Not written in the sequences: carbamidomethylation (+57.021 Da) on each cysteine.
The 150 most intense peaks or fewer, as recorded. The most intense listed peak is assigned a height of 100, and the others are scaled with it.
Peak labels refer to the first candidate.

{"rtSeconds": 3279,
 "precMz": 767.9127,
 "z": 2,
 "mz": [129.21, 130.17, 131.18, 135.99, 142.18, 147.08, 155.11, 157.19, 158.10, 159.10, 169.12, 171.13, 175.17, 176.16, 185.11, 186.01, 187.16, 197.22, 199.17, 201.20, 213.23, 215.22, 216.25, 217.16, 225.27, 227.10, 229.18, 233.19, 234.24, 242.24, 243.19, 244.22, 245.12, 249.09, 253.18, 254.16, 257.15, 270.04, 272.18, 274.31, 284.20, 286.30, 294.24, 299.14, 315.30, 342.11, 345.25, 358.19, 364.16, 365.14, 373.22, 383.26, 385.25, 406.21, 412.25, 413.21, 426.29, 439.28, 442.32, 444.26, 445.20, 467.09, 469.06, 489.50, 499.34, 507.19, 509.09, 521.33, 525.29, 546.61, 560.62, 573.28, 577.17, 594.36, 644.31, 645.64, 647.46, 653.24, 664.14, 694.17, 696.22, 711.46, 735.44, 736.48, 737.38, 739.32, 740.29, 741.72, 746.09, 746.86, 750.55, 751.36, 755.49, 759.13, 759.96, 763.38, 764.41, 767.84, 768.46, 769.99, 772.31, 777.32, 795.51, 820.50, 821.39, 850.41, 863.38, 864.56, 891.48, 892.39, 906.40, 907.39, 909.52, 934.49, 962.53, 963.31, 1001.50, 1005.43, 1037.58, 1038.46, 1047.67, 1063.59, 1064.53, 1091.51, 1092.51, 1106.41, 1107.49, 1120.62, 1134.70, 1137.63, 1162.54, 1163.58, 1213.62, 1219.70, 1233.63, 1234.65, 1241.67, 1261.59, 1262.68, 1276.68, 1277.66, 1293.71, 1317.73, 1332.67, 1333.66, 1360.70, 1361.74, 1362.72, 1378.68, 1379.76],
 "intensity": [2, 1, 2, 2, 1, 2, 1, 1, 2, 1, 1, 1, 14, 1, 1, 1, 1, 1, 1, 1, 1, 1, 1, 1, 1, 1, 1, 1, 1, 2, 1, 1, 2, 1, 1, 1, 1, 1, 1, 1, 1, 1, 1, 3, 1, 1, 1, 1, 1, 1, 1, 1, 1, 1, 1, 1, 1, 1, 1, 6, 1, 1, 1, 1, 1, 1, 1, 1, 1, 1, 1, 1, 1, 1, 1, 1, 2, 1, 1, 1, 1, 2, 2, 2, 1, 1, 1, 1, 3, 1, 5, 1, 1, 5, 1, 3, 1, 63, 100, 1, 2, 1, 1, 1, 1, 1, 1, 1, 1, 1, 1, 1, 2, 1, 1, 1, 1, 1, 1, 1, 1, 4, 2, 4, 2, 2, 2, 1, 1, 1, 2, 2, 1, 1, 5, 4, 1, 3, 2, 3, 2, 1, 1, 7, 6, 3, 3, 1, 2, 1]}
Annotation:
- 175.17: y1
- 274.31: y2
- 373.22: y3
- 444.26: y4
- 573.28: y5
- 644.31: y6
- 772.31: y7
- 1293.71: y12
- 647.46: y12++
- 711.46: y13++
- 242.24: b2
- 299.14: b3
- 412.25: b4
- 763.38: b7
- 891.48: b8
- 962.53: b9
- 1091.51: b10
- 1162.54: b11
- 1261.59: b12
- 1360.70: b13
- 158.10: y1-NH3
- 257.15: y2-NH3
- 426.29: y4-H2O
- 906.40: y8-NH3
- 594.36: b6-H2O
- 934.49: a9
- 1233.63: a12
- 1332.67: a13
- 759.13: prec-H2O++
- 445.20: y4 iso1
- 764.41: b7 iso1
- 907.39: y8-NH3 iso1
- 1092.51: b10 iso1
- 1262.68: b12 iso1
- 1361.74: b13 iso1
Best hit: IQGLTVEQAEAVVR with a sodium ion in place of a proton (+21.982 Da); the site is not settled
Assignment confidence: good
Could also be: n/a
Source protein: Cytoplasmic dynein 1 heavy chain 1 (DYNC1H1, Q14204); Organism: Homo sapiens

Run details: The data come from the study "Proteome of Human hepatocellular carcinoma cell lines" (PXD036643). This one is from Homo sapiens. Conditions of this sample: run type: fraction series; strain: HCCLM3; material: cultured cells; health: hepatocellular carcinoma; medium: DMEM with 10% fetal bovine serum; extract: whole-cell lysate tryptic peptides, high-pH reversed-phase fractionated; fraction: 4. The proteins underwent trypsin digestion. These are HCD spectra acquired on Q Exactive HF. Fragments were measured at unit resolution, so match them within 0.5 m/z.